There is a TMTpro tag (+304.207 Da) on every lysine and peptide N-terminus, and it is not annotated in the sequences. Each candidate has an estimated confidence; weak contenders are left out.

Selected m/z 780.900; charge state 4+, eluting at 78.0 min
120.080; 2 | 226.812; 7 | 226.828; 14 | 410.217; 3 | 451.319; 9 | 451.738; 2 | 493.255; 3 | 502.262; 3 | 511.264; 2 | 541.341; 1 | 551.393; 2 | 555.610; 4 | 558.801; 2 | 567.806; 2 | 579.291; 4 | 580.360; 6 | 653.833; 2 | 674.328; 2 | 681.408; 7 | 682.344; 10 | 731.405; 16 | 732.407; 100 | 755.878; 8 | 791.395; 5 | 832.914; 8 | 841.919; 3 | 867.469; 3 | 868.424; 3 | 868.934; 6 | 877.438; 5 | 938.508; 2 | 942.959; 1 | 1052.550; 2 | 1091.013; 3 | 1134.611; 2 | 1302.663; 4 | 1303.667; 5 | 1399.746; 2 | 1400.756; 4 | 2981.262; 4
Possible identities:
* VHYDTTLN(deam)GGFATAMALNADATEK [high, 95%]
Formula: C124[13C]14H216N30[15N]4O45S; Monoisotopic mass: 3119.5731 Da; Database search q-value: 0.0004; Residues whose order the peaks leave open: V1-H2, Y3-D4, N8-G9, A16-L17, D20-A21
Marked peaks: y1 +K (451.32), y2 +E (580.36), y3 +T (681.41), y5 +DA (867.47), y6 +A (938.51), y7 +N (1052.55), b2 +VH (541.34), b4 2+ +YD (410.22), b6 2+ +TT (511.26), b7 +L (1134.61), b7 2+ (567.81), b9 2+ +N(deam)G (653.83), b10 2+ +G (682.34), b11 2+ +F (755.88), b12 2+ +A (791.40), b13 2+ +T (841.92), b14 2+ +A (877.44), b15 2+ +M (942.96), b5-H2O 2+ (451.74), b6-H2O 2+ (502.26), b7-H2O 2+ (558.80), b13-H2O 2+ (832.91), b14-H2O 2+ (868.42), imm(F) (120.08)

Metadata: Protein cleavage by trypsin. Measurements were performed with Orbitrap Fusion Lumos as the instrument.